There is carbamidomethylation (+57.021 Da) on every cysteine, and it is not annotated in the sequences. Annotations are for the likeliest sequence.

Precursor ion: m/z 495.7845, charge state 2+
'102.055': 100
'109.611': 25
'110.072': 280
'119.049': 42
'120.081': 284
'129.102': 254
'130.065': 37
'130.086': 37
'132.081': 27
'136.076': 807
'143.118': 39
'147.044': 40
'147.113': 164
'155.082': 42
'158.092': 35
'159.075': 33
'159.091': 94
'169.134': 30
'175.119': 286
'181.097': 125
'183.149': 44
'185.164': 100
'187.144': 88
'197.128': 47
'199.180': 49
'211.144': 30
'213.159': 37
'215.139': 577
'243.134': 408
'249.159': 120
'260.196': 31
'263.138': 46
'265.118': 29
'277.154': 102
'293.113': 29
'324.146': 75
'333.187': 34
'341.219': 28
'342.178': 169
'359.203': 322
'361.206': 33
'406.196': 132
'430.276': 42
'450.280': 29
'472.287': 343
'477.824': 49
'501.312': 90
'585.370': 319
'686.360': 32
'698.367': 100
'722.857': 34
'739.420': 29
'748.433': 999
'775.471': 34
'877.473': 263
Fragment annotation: 175.119 y1 +R; 359.203 y3 +PS; 472.287 y4 +I; 585.370 y5 +I; 748.433 y6 +Y; 877.473 y7 +E; 243.134 b2 +LE; 406.196 b3 +Y; 158.092 y1-NH3; 342.178 y3-NH3; 215.139 a2; 183.149 IP-CO internal; 211.144 IP internal; 249.159 YI-CO internal; 265.118 EY-CO internal; 277.154 YI internal; 293.113 EY internal; 102.055 imm(E); 136.076 imm(Y)
Best match: LEYIIPSR, 50%; or LEYLIPSR, 50%
The I/L forms fit the peaks equally well.

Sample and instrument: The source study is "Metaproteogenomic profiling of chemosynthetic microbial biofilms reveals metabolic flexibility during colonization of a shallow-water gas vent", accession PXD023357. Recorded for this sample: organism: microbial mat metagenome (Epsilon- and Gammaproteobacteria); material: filamentous microbial biofilm; setting: shallow-water marine gas vent, about 3 m depth; extract: total protein, Laemmli buffer and urea, in-gel trypsin digest; method: label-free nanoLC-MS/MS, C18, Q Exactive HF, data-dependent acquisition. Proteolysis: trypsin.